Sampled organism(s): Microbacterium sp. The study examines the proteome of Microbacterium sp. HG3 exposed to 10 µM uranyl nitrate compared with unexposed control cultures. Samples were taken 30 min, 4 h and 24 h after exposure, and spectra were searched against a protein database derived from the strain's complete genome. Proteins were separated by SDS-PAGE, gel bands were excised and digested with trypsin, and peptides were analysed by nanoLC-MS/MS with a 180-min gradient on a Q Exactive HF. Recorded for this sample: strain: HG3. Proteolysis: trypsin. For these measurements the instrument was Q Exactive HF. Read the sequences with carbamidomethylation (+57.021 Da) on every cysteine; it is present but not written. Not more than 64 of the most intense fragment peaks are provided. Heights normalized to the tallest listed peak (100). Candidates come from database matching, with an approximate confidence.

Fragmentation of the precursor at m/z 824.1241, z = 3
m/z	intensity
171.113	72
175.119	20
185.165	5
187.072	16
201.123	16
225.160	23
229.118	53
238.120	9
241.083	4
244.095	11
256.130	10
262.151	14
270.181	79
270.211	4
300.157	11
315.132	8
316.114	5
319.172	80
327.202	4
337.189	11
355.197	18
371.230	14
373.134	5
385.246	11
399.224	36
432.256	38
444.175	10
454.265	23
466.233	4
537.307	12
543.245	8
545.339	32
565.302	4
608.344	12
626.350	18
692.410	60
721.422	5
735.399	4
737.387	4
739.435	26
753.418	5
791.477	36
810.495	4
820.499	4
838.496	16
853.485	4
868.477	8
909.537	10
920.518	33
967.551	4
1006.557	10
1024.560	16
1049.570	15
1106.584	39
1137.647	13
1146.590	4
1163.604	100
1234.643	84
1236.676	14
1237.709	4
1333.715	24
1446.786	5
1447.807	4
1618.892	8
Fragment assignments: 171.113 is b2, 175.119 is y1, 187.072 is int(GE), 201.123 is int(TV), 229.118 is int(VE), 238.120 is int(PGT-H2O), 244.095 is int(GGE), 256.130 is int(PGT), 262.151 is y2, 270.181 is b3, 315.132 is int(AGGE), 316.114 is int(GEE), 319.172 is y3, 355.197 is int(PGTV), 371.230 is a4, 373.134 is int(GGEE), 385.246 is int(VTAL), 399.224 is b4, 432.256 is y4, 454.265 is int(PGTVV), 545.339 is y5, 692.410 is y6, 735.399 is b8-H2O, 753.418 is b8, 791.477 is y7, 920.518 is y8, 1006.557 is b11-H2O, 1024.560 is b11, 1049.570 is y9, 1106.584 is y10, 1137.647 is b12, 1146.590 is y11-NH3, 1163.604 is y11, 1234.643 is y12, 1333.715 is y13, 1446.786 is y14, 1618.892 is y16
Shortlist: {"GIVEPGTVVTALVAGGEEVFLLGSR": "firm, 99%"}
PTMs: none
Calculated monoisotopic mass: 2469.3479 Da
Bonds covered: 19 of 24
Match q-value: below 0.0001
Observed mass: 2469.350 Da
Residues whose order the peaks leave open: G1-I2, P5-V8, T10-A11